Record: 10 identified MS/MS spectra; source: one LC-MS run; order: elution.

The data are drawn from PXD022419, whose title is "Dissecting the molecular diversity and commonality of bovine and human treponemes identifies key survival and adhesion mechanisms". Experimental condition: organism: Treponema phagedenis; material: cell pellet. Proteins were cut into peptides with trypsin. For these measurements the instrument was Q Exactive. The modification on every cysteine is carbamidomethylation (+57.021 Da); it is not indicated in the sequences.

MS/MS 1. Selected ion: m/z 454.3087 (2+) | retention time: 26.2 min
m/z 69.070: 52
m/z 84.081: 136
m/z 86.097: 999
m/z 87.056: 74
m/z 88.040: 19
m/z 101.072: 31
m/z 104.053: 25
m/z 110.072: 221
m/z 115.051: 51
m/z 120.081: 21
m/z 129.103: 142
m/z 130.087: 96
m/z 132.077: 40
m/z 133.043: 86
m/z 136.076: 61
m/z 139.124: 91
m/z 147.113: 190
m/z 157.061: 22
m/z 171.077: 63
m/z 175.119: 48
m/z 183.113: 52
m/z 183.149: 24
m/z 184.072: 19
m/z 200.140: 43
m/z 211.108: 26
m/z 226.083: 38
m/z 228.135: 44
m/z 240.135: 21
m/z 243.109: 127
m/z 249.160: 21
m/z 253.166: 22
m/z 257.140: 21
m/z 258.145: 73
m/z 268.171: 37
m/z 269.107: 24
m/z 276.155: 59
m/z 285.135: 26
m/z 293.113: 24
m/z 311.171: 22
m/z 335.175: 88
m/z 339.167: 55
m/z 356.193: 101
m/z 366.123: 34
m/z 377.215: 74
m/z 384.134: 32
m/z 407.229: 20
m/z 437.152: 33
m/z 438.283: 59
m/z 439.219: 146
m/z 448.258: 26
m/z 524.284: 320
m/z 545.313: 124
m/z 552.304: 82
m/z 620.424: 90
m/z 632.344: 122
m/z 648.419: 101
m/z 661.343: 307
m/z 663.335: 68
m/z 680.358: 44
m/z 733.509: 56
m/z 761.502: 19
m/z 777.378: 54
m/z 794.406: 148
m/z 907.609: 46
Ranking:
1. IRPAPIIK, highly likely, 95%
Calculated monoisotopic mass: 906.6015 Da; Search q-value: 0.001; Protein: 2-amino-4-hydroxy-6-hydroxymethyldihydropteridine pyrophosphokinase (folK, A0A0B7H164); Protein positions: 83-90; Order not shown by the fragments: I1-A4
Fragment ions:
| m/z | ion |
|---|---|
| 84.081 | imm(K-NH3) |
| 86.097 | imm(L/I) |
| 129.103 | y1-H2O+ |
| 130.087 | y1-NH3+ |
| 147.113 | y1+ |
| 253.166 | b2-NH3+ |
| 268.171 | b5++ |
| 438.283 | b4+ |
| 620.424 | a6+ |
| 648.419 | b6+ |
| 733.509 | a7+ |
| 761.502 | b7+ |
| 907.609 | prec+ |
Probable co-eluting peptide: INQLYEK (2+), giving b2+ 228.135, y2+ 276.155, b3+ 356.193, y3+ 439.219, y4+ 552.304, b5+ 632.344, y5+ 680.358, y6+ 794.406

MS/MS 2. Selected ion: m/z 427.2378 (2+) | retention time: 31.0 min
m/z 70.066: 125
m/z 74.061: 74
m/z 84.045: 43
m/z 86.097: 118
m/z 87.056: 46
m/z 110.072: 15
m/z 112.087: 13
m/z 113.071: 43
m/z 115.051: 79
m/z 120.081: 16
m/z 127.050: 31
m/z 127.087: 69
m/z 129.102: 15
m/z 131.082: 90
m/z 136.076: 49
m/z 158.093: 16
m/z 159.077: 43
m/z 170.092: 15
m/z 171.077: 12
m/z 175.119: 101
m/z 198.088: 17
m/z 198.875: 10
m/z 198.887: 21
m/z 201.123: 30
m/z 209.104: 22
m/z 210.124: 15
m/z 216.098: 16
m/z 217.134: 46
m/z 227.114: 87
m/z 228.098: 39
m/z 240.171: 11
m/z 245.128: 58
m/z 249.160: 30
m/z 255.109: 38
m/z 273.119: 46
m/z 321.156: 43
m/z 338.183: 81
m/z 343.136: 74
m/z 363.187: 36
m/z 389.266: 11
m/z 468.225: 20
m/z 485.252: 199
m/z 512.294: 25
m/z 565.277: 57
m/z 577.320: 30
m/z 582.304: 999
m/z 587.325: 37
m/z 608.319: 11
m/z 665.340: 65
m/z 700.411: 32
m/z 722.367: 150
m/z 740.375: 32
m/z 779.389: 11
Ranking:
1. IYTLSEK, highly likely, 90%
Calculated monoisotopic mass: 852.4593 Da; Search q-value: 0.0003; Protein: DNA gyrase subunit A (gyrA, A0A0B7GWI4); Protein positions: 744-750; Order not shown by the fragments: T3-L4, S5-K7
Fragment ions:
| m/z | ion |
|---|---|
| 74.061 | imm(T) |
| 84.045 | imm(E-H2O) |
| 86.097 | imm(L/I) |
| 129.102 | y1-H2O+ |
| 136.076 | imm(Y) |
| 249.160 | a2+ |
| 363.187 | y3+ |
| 577.320 | y5+ |
| 722.367 | y6-H2O+ |
| 740.375 | y6+ |

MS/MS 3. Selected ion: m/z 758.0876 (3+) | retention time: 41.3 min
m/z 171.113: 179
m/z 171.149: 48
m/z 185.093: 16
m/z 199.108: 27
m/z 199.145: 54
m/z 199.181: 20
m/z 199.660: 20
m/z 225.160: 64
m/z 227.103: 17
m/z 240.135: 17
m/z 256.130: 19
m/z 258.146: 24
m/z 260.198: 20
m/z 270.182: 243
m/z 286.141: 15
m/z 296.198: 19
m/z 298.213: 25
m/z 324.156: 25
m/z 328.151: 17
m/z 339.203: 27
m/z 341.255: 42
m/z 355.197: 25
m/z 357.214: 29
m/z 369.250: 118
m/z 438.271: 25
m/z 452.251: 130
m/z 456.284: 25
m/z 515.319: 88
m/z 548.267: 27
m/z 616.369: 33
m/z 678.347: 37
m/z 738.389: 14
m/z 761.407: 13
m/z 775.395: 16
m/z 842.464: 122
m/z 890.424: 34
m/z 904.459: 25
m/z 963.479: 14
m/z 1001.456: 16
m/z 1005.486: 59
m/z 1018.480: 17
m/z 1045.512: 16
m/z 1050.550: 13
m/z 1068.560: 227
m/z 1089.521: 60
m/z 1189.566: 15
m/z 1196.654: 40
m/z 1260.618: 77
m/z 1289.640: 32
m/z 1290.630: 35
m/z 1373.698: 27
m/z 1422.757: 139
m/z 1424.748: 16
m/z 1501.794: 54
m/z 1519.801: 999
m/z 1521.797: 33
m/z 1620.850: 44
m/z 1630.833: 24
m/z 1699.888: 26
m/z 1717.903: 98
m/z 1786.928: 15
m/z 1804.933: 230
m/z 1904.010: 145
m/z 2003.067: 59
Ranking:
1. VAVVVSPTPPEKPEPETPSAIK, almost certain, 99%
Calculated monoisotopic mass: 2271.2362 Da; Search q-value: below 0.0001; Protein: SPOR domain-containing protein (FUT82_03105, A0AAE6IRM6); Protein positions: 246-267; Order not shown by the fragments: V1-A2, P10-E11, P13-E14, P15-E16, P18-A20, I21-K22
Fragment ions:
| m/z | ion |
|---|---|
| 171.113 | b2+ |
| 171.149 | VV-CO internal |
| 185.093 | SP internal |
| 199.108 | PT internal |
| 199.145 | VV internal |
| 227.103 | PE internal |
| 240.135 | EK-H2O internal |
| 256.130 | PSA internal |
| 258.146 | EK internal |
| 260.198 | y2+ |
| 270.182 | b3+ |
| 286.141 | SPT internal |
| 298.213 | VVV internal |
| 324.156 | PPE internal |
| 328.151 | PET internal |
| 341.255 | a4+ |
| 355.197 | PEK internal |
| 369.250 | b4+ |
| 452.251 | PPEK internal |
| 515.319 | y5+ |
| 616.369 | y6+ |
| 678.347 | PPEKPE internal |
| 842.464 | y8+ |
| 1050.550 | y10-H2O+ |
| 1068.560 | y10+ |
| 1196.654 | y11+ |
| 1422.757 | y13+ |
| 1501.794 | y14-H2O+ |
| 1519.801 | y14+ |
| 1620.850 | y15+ |
| 1699.888 | y16-H2O+ |
| 1717.903 | y16+ |
| 1786.928 | y17-H2O+ |
| 1804.933 | y17+ |
| 1904.010 | y18+ |
| 2003.067 | y19+ |

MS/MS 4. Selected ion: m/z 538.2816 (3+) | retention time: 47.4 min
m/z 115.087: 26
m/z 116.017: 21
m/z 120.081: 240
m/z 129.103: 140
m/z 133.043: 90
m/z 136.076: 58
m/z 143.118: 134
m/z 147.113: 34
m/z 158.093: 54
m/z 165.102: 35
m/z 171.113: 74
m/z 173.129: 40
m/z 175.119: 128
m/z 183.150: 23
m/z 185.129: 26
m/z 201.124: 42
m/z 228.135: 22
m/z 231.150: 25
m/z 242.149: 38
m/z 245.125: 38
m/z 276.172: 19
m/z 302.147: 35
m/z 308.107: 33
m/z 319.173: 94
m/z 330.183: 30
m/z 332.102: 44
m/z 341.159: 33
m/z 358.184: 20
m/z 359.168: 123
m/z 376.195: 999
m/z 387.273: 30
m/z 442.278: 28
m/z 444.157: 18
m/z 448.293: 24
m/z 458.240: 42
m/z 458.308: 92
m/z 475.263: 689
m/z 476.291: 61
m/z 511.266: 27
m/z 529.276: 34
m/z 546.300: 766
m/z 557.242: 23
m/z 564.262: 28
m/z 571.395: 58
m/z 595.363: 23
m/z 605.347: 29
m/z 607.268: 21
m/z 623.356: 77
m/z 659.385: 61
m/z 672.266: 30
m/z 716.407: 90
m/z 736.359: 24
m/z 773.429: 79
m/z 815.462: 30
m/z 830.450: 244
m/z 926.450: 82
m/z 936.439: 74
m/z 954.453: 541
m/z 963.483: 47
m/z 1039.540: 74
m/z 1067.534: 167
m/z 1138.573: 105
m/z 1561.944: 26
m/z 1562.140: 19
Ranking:
1. KFTVFCGGGLAVGGSR, almost certain, 99%
Calculated monoisotopic mass: 1611.8191 Da; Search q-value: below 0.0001; Order not shown by the fragments: K1-F2, T3-V4, G14-S15
Fragment ions:
| m/z | ion |
|---|---|
| 120.081 | imm(F) |
| 133.043 | imm(C(cam)) |
| 143.118 | GL-CO internal |
| 158.093 | y1-NH3+ |
| 171.113 | GL internal |
| 173.129 | TV-CO internal |
| 175.119 | y1+ |
| 185.129 | LA internal |
| 201.124 | TV internal |
| 228.135 | GGL internal |
| 242.149 | GLA internal |
| 245.125 | y2-NH3+ |
| 276.172 | b2+ |
| 302.147 | y3-NH3+ |
| 308.107 | FC internal |
| 319.173 | y3+ |
| 332.102 | CGGG internal |
| 358.184 | y4-H2O+ |
| 359.168 | y4-NH3+ |
| 376.195 | y4+ |
| 448.293 | a4+ |
| 458.240 | y5-NH3+ |
| 475.263 | y5+ |
| 476.291 | b4+ |
| 529.276 | y6-NH3+ |
| 546.300 | y6+ |
| 595.363 | a5+ |
| 605.347 | b5-H2O+ |
| 623.356 | b5+ |
| 659.385 | y7+ |
| 716.407 | y8+ |
| 773.429 | y9+ |
| 830.450 | y10+ |
| 936.439 | b9-H2O+ |
| 954.453 | b9+ |
| 1039.540 | a10+ |
| 1067.534 | b10+ |
| 1138.573 | b11+ |

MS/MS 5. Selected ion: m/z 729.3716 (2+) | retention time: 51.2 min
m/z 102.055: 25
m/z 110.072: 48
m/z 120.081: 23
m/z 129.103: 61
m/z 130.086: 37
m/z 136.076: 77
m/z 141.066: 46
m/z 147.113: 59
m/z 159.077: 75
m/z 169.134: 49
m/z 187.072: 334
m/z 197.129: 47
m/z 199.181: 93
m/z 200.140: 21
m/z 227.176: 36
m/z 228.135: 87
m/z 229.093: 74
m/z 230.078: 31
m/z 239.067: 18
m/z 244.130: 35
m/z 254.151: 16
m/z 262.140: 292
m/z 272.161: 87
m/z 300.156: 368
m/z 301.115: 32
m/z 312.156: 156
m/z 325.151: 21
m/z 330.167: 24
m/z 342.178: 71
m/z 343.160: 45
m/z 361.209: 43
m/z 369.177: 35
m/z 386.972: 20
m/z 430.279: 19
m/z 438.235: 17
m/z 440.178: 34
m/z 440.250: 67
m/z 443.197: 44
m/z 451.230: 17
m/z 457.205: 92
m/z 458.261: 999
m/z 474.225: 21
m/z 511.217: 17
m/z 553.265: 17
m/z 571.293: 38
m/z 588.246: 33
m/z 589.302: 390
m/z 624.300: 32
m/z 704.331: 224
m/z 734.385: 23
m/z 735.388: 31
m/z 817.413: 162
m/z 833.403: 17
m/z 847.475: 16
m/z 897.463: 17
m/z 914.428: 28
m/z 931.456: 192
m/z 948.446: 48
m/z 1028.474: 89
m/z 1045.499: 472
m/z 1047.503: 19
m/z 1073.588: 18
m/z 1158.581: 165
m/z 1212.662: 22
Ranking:
1. GEIINNLDMPVDK, almost certain, 99%
Calculated monoisotopic mass: 1456.7232 Da; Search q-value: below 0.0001; Protein: Nitrogen fixation protein (FUT82_15470, A0A0B7GZ60); Protein positions: 321-333; Order not shown by the fragments: G1-E2
Fragment ions:
| m/z | ion |
|---|---|
| 102.055 | imm(E) |
| 129.103 | y1-H2O+ |
| 130.086 | y1-NH3+ |
| 147.113 | y1+ |
| 159.077 | a2+ |
| 169.134 | PV-CO internal |
| 187.072 | b2+ |
| 197.129 | PV internal |
| 199.181 | II-CO internal |
| 200.140 | IN-CO internal |
| 227.176 | II internal |
| 228.135 | IN internal |
| 229.093 | NN internal |
| 244.130 | y2-H2O+ |
| 262.140 | y2+ |
| 272.161 | a3+ |
| 300.156 | b3+ |
| 312.156 | PVD internal |
| 342.178 | INN internal |
| 343.160 | NLD internal |
| 361.209 | y3+ |
| 440.250 | y4-H2O+ |
| 443.197 | DMPV internal |
| 457.205 | NNLD internal |
| 458.261 | y4+ |
| 571.293 | y5-H2O+ |
| 589.302 | y5+ |
| 624.300 | b6-NH3+ |
| 704.331 | y6+ |
| 817.413 | y7+ |
| 914.428 | y8-NH3+ |
| 931.456 | y8+ |
| 1028.474 | y9-NH3+ |
| 1045.499 | y9+ |
| 1158.581 | y10+ |

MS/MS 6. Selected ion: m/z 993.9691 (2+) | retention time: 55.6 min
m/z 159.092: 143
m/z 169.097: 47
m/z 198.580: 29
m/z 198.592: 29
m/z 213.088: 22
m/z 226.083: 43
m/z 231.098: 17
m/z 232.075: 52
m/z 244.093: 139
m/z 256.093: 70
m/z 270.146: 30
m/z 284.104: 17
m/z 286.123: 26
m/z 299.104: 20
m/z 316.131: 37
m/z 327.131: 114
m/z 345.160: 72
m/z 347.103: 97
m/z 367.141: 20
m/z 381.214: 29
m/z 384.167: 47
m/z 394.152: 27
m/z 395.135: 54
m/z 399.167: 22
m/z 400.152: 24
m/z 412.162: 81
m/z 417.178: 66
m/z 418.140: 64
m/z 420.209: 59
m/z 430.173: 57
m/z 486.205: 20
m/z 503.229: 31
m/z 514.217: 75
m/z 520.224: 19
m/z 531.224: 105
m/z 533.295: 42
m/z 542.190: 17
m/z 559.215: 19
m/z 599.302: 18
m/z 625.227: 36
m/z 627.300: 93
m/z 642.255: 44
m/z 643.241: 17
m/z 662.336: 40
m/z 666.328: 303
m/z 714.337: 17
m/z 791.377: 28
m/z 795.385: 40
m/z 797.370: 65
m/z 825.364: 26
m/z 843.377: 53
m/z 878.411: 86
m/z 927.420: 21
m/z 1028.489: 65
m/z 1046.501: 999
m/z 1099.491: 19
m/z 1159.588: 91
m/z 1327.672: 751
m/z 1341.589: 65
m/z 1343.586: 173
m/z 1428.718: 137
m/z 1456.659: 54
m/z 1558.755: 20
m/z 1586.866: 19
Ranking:
1. ENWETPAIPASEELSEGK, almost certain, 99%
Calculated monoisotopic mass: 1985.9218 Da; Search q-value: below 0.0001; Order not shown by the fragments: E1-N2, P6-A7, P9-A10, S15-K18
Fragment ions:
| m/z | ion |
|---|---|
| 159.092 | imm(W) |
| 169.097 | PA internal |
| 213.088 | ET-H2O internal |
| 226.083 | b2-H2O+ |
| 231.098 | ET internal |
| 244.093 | b2+ |
| 270.146 | TPA internal |
| 316.131 | WE internal |
| 399.167 | WET-H2O internal |
| 412.162 | b3-H2O+ |
| 417.178 | WET internal |
| 420.209 | y4+ |
| 430.173 | b3+ |
| 514.217 | PASEE internal |
| 533.295 | y5+ |
| 542.190 | b4-NH3+ |
| 559.215 | b4+ |
| 627.300 | PASEEL internal |
| 642.255 | b5-H2O+ |
| 643.241 | b5-NH3+ |
| 662.336 | y6+ |
| 791.377 | y7+ |
| 878.411 | y8+ |
| 1028.489 | y10-H2O+ |
| 1046.501 | y10+ |
| 1159.588 | y11+ |
| 1327.672 | y13+ |
| 1428.718 | y14+ |
Probable co-eluting peptide: ADCALIGGETAEMPGMYAK (2+), giving b3+ 347.103, y3+ 381.214, b4+ 418.140, b5+ 531.224, y6+ 666.328, y7+ 797.370, y13+ 1341.589

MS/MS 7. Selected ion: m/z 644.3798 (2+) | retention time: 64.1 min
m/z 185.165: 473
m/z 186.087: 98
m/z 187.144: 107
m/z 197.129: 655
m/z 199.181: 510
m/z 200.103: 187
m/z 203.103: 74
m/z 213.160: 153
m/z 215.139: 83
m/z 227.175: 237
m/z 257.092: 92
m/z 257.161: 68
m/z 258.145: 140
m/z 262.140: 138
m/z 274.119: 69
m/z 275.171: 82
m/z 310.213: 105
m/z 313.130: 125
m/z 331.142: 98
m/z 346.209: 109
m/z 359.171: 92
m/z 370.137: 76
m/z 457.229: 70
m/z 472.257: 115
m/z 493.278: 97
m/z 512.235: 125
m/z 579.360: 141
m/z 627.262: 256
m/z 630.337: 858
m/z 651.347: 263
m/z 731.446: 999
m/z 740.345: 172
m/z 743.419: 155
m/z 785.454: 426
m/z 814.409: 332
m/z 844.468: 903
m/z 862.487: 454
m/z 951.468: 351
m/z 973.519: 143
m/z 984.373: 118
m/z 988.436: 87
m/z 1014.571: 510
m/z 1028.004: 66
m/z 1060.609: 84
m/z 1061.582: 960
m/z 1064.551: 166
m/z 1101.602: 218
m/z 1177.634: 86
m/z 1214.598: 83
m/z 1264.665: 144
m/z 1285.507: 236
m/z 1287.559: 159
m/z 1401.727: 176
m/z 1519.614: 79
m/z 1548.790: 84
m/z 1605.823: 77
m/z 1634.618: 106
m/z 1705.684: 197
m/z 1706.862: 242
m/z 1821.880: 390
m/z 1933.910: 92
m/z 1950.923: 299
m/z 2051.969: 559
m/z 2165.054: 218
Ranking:
1. LIAQMPFGGIIK, highly likely, 90%
Calculated monoisotopic mass: 1286.7421 Da; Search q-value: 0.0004; Protein: Nitroreductase family protein (FUT82_08400, A0A0B7H142); Protein positions: 161-172; Order not shown by the fragments: A3-Q4, P6-K12
Fragment ions:
| m/z | ion |
|---|---|
| 199.181 | a2+ |
| 227.175 | b2+ |
| 331.142 | AQM internal |
| 359.171 | PFGG internal |
| 472.257 | PFGGI internal |
| 731.446 | y7+ |
| 862.487 | y8+ |
| 973.519 | y9-NH3+ |
| 1061.582 | y10+ |
Probable co-eluting peptide: VLPVITEDGTFHSILHYSAFAQK (4+), giving b2+ 213.160, y2+ 275.171, b3+ 310.213, y3+ 346.209, y4+ 493.278, y6+ 651.347, y7+ 814.409, y8+ 951.468, y9+ 1064.551, y10+ 1177.634, y11+ 1264.665, y12+ 1401.727, y13+ 1548.790, y15+ 1706.862, y16+ 1821.880, y17+ 1950.923, y19+ 2165.054

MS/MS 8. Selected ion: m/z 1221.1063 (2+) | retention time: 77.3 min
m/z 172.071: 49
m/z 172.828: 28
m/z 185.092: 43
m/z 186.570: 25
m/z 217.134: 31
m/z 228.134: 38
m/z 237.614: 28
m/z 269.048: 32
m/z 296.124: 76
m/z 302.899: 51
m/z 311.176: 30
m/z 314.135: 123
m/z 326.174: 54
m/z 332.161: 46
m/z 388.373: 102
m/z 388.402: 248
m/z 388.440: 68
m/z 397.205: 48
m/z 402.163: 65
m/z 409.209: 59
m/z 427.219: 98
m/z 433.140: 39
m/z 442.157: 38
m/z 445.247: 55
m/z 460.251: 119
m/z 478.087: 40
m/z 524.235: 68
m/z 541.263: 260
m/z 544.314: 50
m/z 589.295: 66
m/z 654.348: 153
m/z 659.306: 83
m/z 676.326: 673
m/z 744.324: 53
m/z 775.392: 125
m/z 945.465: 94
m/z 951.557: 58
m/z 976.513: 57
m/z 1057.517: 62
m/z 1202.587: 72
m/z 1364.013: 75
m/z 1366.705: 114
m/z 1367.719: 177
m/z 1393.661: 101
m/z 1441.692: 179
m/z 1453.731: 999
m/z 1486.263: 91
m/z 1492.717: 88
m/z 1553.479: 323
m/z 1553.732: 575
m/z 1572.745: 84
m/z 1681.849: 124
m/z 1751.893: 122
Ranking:
1. GNYPSELNISFPFSLVSENAQK, highly likely, 90%
Calculated monoisotopic mass: 2440.1911 Da; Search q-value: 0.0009; Order not shown by the fragments: G1-N2, Y3-I9, F11-S14, N19-K22
Fragment ions:
| m/z | ion |
|---|---|
| 172.071 | b2+ |
| 185.092 | PS internal |
| 228.134 | LN internal |
| 296.124 | PSE-H2O internal |
| 314.135 | PSE internal |
| 332.161 | SFP internal |
| 402.163 | SENA internal |
| 427.219 | PSEL internal |
| 445.247 | ISFP internal |
| 460.251 | y4+ |
| 541.263 | PSELN internal |
| 544.314 | PFSLV internal |
| 589.295 | y5+ |
| 654.348 | PSELNI internal |
| 659.306 | y6-NH3+ |
| 676.326 | y6+ |
| 744.324 | b7-NH3+ |
| 775.392 | y7+ |
| 1366.705 | y12+ |
| 1367.719 | y12+ isotope |
| 1453.731 | y13+ |
| 1553.732 | b14+ |

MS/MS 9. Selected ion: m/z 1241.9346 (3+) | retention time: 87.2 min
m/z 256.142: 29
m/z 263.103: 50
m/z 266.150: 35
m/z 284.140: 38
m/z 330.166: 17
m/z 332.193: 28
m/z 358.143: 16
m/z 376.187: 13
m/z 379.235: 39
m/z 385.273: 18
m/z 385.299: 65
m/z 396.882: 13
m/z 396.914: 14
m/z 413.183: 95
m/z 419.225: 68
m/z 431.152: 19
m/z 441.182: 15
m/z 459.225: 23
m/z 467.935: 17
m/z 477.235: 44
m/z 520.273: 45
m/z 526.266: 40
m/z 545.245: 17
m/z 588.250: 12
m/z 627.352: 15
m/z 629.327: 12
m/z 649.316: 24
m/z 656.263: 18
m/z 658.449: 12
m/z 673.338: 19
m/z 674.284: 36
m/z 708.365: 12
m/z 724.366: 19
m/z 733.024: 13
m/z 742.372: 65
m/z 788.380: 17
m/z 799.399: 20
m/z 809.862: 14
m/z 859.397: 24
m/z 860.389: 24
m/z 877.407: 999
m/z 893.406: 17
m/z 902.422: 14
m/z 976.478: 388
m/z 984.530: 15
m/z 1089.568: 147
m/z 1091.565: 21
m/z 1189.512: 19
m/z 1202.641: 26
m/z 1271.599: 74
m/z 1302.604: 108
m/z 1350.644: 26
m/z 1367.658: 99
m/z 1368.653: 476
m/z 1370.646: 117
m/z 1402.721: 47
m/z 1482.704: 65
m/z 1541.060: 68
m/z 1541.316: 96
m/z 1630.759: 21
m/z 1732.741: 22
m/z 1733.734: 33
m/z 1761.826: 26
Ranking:
1. FDLTPPALFTGDNM(+15.99)EISNNDIEALIVPMETSQGK, highly likely, 90%
Calculated monoisotopic mass: 3722.7695 Da; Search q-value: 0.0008; Protein: Chemotaxis protein CheX (cheX, A0A0B7GUY3); Protein positions: 110-143; Order not shown by the fragments: F1-D2, P5-A7, L8-I21, E22-A23, P27-M28, Q32-K34
Fragment ions:
| m/z | ion |
|---|---|
| 263.103 | b2+ |
| 266.150 | PPA internal |
| 330.166 | DLT internal |
| 332.193 | y3+ |
| 358.143 | PME internal |
| 376.187 | b3+ |
| 379.235 | PPAL internal |
| 419.225 | y4+ |
| 431.152 | SNND internal |
| 459.225 | b4-H2O+ |
| 477.235 | b4+ |
| 520.273 | y5+ |
| 627.352 | PPALFT internal |
| 649.316 | y6+ |
| 674.284 | PMETSQ internal |
| 724.366 | b7-H2O+ |
| 742.372 | b7+ |
| 859.397 | y8-H2O+ |
| 860.389 | y8-NH3+ |
| 877.407 | y8+ |
| 976.478 | y9+ |
| 1089.568 | y10+ |
| 1202.641 | y11+ |
| 1302.604 | y24-NH3++ |
| 1402.721 | y13+ |
| 1482.704 | y27-H2O++ |

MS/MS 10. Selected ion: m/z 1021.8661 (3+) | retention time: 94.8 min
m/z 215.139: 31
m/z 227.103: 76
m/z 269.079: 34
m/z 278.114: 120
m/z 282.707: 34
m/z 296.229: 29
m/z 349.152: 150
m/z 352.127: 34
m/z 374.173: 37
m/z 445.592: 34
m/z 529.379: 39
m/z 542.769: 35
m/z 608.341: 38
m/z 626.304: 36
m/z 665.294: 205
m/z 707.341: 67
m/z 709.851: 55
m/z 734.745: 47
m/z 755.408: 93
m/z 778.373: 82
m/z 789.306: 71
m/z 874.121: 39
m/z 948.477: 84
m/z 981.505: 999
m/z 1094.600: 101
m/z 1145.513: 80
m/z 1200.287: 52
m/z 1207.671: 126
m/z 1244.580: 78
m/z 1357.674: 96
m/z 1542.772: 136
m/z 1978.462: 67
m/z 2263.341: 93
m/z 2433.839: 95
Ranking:
1. MEDGENIIKDVIQNSGILIPEFYQIGK, highly likely, 90%
Calculated monoisotopic mass: 3062.5634 Da; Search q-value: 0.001; Protein: RNA polymerase sigma factor RpoD (rpoD, A0A0B7GRD2); Protein positions: 138-164; Order not shown by the fragments: M1-I7, I8-D10, Q13-I17, P20-E21, Y23-K27
Fragment ions:
| m/z | ion |
|---|---|
| 227.103 | PE internal |
| 374.173 | PEF internal |
| 608.341 | y5+ |
| 665.294 | PEFYQ internal |
| 755.408 | y6+ |
| 778.373 | PEFYQI internal |
| 789.306 | b7+ |
| 981.505 | y8+ |
| 1145.513 | b10+ |
| 1207.671 | y10+ |
| 1244.580 | b11+ |
| 1357.674 | b12+ |